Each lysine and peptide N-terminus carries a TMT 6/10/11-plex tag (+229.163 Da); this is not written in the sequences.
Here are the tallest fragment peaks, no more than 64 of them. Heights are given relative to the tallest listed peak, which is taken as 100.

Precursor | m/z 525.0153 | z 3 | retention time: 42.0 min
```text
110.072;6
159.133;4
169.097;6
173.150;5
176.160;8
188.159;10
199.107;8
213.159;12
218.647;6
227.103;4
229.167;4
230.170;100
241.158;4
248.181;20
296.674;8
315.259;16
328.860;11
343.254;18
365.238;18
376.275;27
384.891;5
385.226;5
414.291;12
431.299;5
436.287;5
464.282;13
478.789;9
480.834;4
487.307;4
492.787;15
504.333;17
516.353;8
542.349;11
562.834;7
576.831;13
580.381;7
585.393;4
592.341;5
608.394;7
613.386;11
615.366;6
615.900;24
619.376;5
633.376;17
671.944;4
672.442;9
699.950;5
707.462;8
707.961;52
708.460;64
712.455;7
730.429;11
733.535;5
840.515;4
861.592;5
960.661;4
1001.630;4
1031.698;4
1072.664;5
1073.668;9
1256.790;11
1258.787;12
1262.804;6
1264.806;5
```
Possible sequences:
1. IAQAVQKK: almost certain
Molecular formula: C63[13C]12H132N15[15N]3O17
Calculated mass: 1572.0331 Da
Mass error: -5.8 ppm
Matched intensity: 37%
Backbone bonds with an ion: 7 of 7
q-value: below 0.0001
Organism: Equus caballus
Measured neutral mass: 1572.024 Da
Order not fixed by the main ion series: none
Peaks accounted for: y1 (376.275); y2 (733.535); y3 (861.592); y3 2+ (431.299); y4 (960.661); y4 2+ (480.834); y5 (1031.698); y5 2+ (516.353); y6 2+ (580.381); y7 2+ (615.900); b1 (343.254); b2 (414.291); b3 (542.349); b4 (613.386); b5 (712.455); b6 (840.515); a1 (315.259); a4 (585.393); tag ion (230.170)

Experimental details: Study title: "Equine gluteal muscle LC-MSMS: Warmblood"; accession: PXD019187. Organism: Equus caballus. Experimental condition: strain: Warmblood; material: gluteus medius muscle; mixed groups: myofibrillar myopathy and control horses in one TMT10 set; extract: RIPA buffer protein extract, tryptic peptides. Enzyme: trypsin. Spectrometer: Q Exactive HF.